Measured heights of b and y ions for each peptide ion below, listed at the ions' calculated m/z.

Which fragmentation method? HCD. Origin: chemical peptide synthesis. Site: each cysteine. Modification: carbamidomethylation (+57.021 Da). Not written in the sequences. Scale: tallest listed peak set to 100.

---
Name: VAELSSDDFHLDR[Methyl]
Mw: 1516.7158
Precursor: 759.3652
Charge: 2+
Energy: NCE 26
mzs: [171.113, 189.135, 300.155, 304.162, 413.239, 417.246, 500.271, 553.249, 554.305, 609.791, 665.302, 674.312, 701.373, 702.330, 709.831, 816.400, 931.427, 1018.459, 1101.485, 1105.491, 1218.575, 1329.596, 1347.618]
intensities: [28, 19, 66, 7, 14, 15, 3, 19, 14, 47, 29, 56, 13, 6, 41, 15, 19, 56, 5, 100, 31, 5, 11]
annotation: ["b2", "y1", "b3", "y2", "b4", "y3", "b5", "y9(2+)", "y4", "y10(2+)", "b12(2+)", "y11(2+)", "y5", "b7", "y12(2+)", "y6", "y7", "y8", "b10", "y9", "y10", "b12", "y11"]

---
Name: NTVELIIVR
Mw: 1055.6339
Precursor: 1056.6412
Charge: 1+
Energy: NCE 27
mzs: [175.119, 387.271, 444.209, 557.293, 613.440, 670.377, 783.461, 882.529]
intensities: [93, 14, 37, 86, 100, 85, 49, 18]
annotation: ["y1", "y3", "b4", "b5", "y5", "b6", "b7", "b8"]

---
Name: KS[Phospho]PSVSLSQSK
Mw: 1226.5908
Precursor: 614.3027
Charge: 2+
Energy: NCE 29
mzs: [147.113, 234.145, 296.101, 362.203, 449.235, 466.756, 480.185, 562.320, 579.254, 649.352, 666.286, 748.420, 779.370, 835.452, 866.402, 932.505, 994.461, 1081.493, 1099.503]
intensities: [7, 14, 41, 4, 14, 11, 1, 6, 3, 27, 1, 10, 3, 7, 1, 100, 4, 4, 11]
annotation: ["y1", "y2", "b2", "y3", "y4", "y9(2+)", "b4", "y5", "b5", "y6", "b6", "y7", "b7", "y8", "b8", "y9", "b9", "b10", "y10"]

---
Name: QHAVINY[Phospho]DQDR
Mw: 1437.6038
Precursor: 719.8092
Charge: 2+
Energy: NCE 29
mzs: [175.119, 266.125, 290.146, 337.162, 418.204, 436.230, 502.198, 533.231, 549.314, 655.780, 776.261, 890.304, 1003.388, 1102.456, 1173.494]
intensities: [15, 21, 3, 17, 28, 6, 1, 6, 2, 16, 13, 68, 100, 53, 78]
annotation: ["y1", "b2", "y2", "b3", "y3", "b4", "y7(2+)", "y4", "b5", "y10(2+)", "y5", "y6", "y7", "y8", "y9"]

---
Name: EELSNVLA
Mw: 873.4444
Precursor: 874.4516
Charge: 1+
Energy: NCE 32
mzs: [259.092, 372.177, 459.209, 573.251, 672.320]
intensities: [100, 55, 16, 23, 92]
annotation: ["b2", "b3", "b4", "b5", "b6"]

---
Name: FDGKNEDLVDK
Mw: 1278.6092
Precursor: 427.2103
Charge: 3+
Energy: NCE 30
mzs: [147.113, 237.650, 262.140, 263.103, 281.635, 361.208, 448.219, 474.292, 480.753, 509.264, 509.746, 562.262, 566.778, 589.319, 718.362, 806.332, 960.500, 1017.521]
intensities: [60, 4, 100, 30, 3, 71, 4, 40, 38, 12, 38, 4, 5, 42, 71, 4, 4, 3]
annotation: ["y1", "y4(2+)", "y2", "b2", "b5(2+)", "y3", "b4", "y4", "y8(2+)", "y9(2+)", "b9(2+)", "b5", "y10(2+)", "y5", "y6", "b7", "y8", "y9"]

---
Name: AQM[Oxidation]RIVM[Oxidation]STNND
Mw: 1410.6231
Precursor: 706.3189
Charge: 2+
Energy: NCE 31
mzs: [200.103, 248.088, 358.200, 362.131, 431.717, 475.233, 503.239, 616.324, 639.800, 697.246, 715.392, 862.427, 949.459, 1050.507, 1164.550]
intensities: [33, 49, 10, 31, 33, 15, 28, 36, 10, 11, 100, 87, 32, 32, 22]
annotation: ["b2", "y2", "b6(2+)", "y3", "b7(2+)", "b8(2+)", "b4", "b5", "b11(2+)", "y6", "b6", "b7", "b8", "b9", "b10"]

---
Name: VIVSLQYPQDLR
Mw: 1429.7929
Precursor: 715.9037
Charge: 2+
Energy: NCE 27
mzs: [175.119, 213.160, 288.203, 312.228, 399.260, 403.230, 460.235, 512.344, 516.777, 531.289, 560.293, 609.828, 628.341, 640.403, 791.405, 803.466, 919.463, 1032.547, 1119.579, 1218.648]
intensities: [4, 82, 11, 21, 14, 3, 3, 6, 3, 3, 2, 12, 100, 11, 73, 7, 61, 22, 69, 42]
annotation: ["y1", "b2", "y2", "b3", "b4", "y3", "y7(2+)", "b5", "y8(2+)", "y4", "y9(2+)", "y10(2+)", "y5", "b6", "y6", "b7", "y7", "y8", "y9", "y10"]

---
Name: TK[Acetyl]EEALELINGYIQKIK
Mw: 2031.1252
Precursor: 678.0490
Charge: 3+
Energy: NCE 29
mzs: [147.113, 260.197, 272.160, 357.687, 388.292, 401.203, 422.208, 425.263, 478.750, 482.285, 516.350, 530.246, 538.827, 595.369, 601.283, 620.825, 629.434, 659.890, 714.367, 716.432, 751.951, 792.498, 816.472, 843.409, 849.519, 880.993, 956.494, 963.562, 966.046, 1069.578, 1076.646, 1189.730, 1318.773]
intensities: [16, 11, 61, 5, 9, 19, 10, 6, 7, 22, 14, 4, 8, 9, 18, 6, 17, 8, 17, 8, 17, 8, 24, 58, 41, 100, 27, 83, 10, 2, 31, 15, 9]
annotation: ["y1", "y2", "b2", "b6(2+)", "y3", "b3", "b7(2+)", "y7(2+)", "b8(2+)", "y8(2+)", "y4", "b4", "y9(2+)", "y10(2+)", "b5", "b11(2+)", "y5", "y11(2+)", "b6", "y12(2+)", "y13(2+)", "y6", "y14(2+)", "b7", "y7", "y15(2+)", "b8", "y8", "y16(2+)", "b9", "y9", "y10", "y11"]

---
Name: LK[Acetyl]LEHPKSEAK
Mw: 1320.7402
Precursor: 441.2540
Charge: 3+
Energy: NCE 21
mzs: [147.113, 218.150, 284.197, 330.190, 332.195, 397.281, 398.719, 434.225, 463.241, 519.783, 526.324, 552.806, 562.320, 588.325, 604.835, 659.372, 663.382, 796.431]
intensities: [4, 19, 23, 25, 5, 3, 12, 2, 8, 100, 3, 26, 1, 6, 50, 9, 9, 1]
annotation: ["y1", "y2", "b2", "y6(2+)", "b5(2+)", "b3", "y7(2+)", "y4", "y8(2+)", "y9(2+)", "b4", "b9(2+)", "y5", "b10(2+)", "y10(2+)", "y6", "b5", "y7"]

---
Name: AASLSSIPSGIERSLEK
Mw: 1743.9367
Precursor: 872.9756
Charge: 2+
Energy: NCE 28
mzs: [147.113, 230.114, 276.155, 343.198, 430.230, 517.262, 558.306, 614.848, 630.346, 632.373, 658.364, 701.880, 758.422, 801.938, 931.521, 1018.553, 1115.605, 1228.690, 1315.722, 1402.754, 1469.796, 1598.838]
intensities: [4, 4, 3, 4, 4, 7, 3, 2, 5, 3, 3, 7, 4, 9, 9, 3, 100, 6, 7, 6, 2, 1]
annotation: ["y1", "b3", "y2", "b4", "b5", "b6", "y10(2+)", "y11(2+)", "b7", "y5", "y12(2+)", "y13(2+)", "y14(2+)", "y15(2+)", "y8", "y9", "y10", "y11", "y12", "y13", "b15", "b16"]

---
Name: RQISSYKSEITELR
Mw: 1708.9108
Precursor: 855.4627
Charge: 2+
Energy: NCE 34
mzs: [175.119, 285.167, 288.203, 518.293, 540.278, 631.377, 711.865, 847.452, 1079.548, 1192.632, 1293.680, 1422.722, 1425.758, 1535.806, 1553.817]
intensities: [100, 4, 15, 27, 20, 35, 2, 24, 35, 21, 10, 10, 4, 15, 6]
annotation: ["y1", "b2", "y2", "y4", "b9(2+)", "y5", "b12(2+)", "y7", "b9", "b10", "b11", "b12", "y12", "b13", "y13"]

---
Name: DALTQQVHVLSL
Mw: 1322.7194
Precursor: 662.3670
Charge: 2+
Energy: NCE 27
mzs: [110.071, 132.102, 187.071, 219.134, 300.155, 332.218, 401.203, 431.286, 447.227, 462.269, 496.762, 512.793, 529.262, 553.304, 568.345, 569.335, 596.820, 657.320, 667.414, 756.389, 795.472, 923.531, 992.516, 1024.579, 1105.600, 1137.663, 1192.632]
intensities: [1, 14, 55, 100, 57, 8, 42, 4, 13, 5, 22, 15, 7, 7, 35, 23, 10, 9, 22, 10, 26, 37, 27, 72, 46, 7, 4]
annotation: ["immonium H", "y1", "b2", "y2", "b3", "y3", "b4", "y4", "b8(2+)", "y8(2+)", "b9(2+)", "y9(2+)", "b5", "b10(2+)", "y5", "y10(2+)", "b11(2+)", "b6", "y6", "b7", "y7", "y8", "b9", "y9", "b10", "y10", "b11"]